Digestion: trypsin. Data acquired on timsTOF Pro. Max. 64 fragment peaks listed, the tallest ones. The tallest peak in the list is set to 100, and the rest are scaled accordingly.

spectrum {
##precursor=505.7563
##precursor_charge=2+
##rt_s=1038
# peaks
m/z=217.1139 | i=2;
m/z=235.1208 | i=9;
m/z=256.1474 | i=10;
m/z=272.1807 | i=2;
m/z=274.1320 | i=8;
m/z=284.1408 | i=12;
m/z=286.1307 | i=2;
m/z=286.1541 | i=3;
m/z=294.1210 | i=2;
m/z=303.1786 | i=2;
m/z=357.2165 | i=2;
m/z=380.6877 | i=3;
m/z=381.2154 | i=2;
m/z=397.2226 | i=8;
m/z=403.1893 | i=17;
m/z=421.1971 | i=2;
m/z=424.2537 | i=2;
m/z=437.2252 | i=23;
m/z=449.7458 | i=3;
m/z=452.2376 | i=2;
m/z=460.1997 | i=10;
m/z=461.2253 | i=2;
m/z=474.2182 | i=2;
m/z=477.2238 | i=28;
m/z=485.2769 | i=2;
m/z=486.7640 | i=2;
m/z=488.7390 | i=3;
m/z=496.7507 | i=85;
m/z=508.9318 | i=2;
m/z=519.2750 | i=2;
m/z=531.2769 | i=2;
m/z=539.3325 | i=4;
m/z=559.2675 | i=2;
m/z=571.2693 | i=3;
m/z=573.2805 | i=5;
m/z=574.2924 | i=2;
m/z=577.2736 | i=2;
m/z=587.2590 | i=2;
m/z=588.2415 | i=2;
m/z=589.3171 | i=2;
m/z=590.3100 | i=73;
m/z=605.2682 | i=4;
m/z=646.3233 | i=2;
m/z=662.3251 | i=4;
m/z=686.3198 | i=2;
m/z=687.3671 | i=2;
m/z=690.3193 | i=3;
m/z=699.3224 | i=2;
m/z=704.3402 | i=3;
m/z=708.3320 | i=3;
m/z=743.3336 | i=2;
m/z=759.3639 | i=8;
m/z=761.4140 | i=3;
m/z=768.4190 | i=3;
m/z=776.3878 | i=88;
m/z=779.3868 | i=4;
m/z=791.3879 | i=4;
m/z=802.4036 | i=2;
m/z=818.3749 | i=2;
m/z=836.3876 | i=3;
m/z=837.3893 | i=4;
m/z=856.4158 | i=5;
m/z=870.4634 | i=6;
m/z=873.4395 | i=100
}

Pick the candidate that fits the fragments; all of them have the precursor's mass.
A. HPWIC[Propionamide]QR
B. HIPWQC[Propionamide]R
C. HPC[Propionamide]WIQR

Which one? A, HPWIC[Propionamide]QR. Number of matched b and y ions: 10 for A, 5 for B and 7 for C.

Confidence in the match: firm, 99%
Matched peaks:
873.4395 y6
776.3878 y5
496.7507 precursor-H2O(2+)
590.3100 y4
477.2238 y3
437.2252 y6(2+)
403.1893 b3-H2O
284.1408 int(PW)
256.1474 int(PW-CO)
460.1997 y3-NH3
235.1208 b2
759.3639 y5-NH3
397.2226 int(PWI)
856.4158 y6-NH3
573.2805 y4-NH3
286.1541 y2-NH3
571.2693 int(PWIC[Propionamide])
690.3193 b5-H2O
708.3320 b5
836.3876 b6
818.3749 b6-H2O
303.1786 y2
474.2182 int(WIC[Propionamide])
421.1971 b3